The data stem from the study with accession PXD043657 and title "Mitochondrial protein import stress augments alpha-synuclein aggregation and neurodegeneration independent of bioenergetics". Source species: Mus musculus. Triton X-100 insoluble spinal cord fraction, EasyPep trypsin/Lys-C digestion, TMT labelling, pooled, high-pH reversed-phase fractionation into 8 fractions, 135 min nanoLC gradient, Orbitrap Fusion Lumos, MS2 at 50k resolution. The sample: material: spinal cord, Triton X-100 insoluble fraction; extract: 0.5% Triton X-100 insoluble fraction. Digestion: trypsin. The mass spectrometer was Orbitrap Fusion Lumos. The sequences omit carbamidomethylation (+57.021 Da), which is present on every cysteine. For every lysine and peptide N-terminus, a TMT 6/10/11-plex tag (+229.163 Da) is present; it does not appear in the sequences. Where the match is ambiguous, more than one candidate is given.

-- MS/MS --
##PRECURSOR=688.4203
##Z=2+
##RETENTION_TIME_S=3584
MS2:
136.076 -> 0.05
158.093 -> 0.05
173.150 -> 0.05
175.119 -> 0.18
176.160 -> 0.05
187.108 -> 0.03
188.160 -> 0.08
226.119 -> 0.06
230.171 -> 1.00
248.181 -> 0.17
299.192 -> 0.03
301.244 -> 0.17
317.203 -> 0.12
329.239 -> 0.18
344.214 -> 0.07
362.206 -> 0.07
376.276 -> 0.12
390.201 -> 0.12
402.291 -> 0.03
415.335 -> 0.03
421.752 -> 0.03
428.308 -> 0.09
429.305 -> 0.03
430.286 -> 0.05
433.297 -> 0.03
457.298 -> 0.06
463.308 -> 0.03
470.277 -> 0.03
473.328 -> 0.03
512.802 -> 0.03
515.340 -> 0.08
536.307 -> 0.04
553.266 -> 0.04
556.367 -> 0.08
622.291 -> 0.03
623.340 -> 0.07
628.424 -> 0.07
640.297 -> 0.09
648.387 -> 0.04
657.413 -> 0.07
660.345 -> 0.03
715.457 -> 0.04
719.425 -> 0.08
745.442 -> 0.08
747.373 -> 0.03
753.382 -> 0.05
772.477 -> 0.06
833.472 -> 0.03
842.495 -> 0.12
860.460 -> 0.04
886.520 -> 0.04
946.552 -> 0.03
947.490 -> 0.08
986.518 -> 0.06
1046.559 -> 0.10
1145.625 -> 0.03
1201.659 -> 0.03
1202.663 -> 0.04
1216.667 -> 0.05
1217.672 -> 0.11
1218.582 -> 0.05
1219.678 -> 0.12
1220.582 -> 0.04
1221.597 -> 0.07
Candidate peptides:
- SIINGGAASK (very likely)
Modified residues: only the fixed ones; Chemical formula: C54[13C]8H108N14[15N]2O18; Precursor mass error: +1.7 ppm; Share of listed intensity explained: 33%; Cleavages seen: 7 of 9; Protein match: Partitioning defective 3 homolog (Pard3, Q99NH2); Species: Mus musculus; Observed mass: 1374.826 Da
Peak annotations:
230.171,tag ion
317.203,b1
376.276,y1
402.291,a2
430.286,b2
463.308,y2
657.413,b4
719.425,y6
833.472,y7
842.495,b7
946.552,y8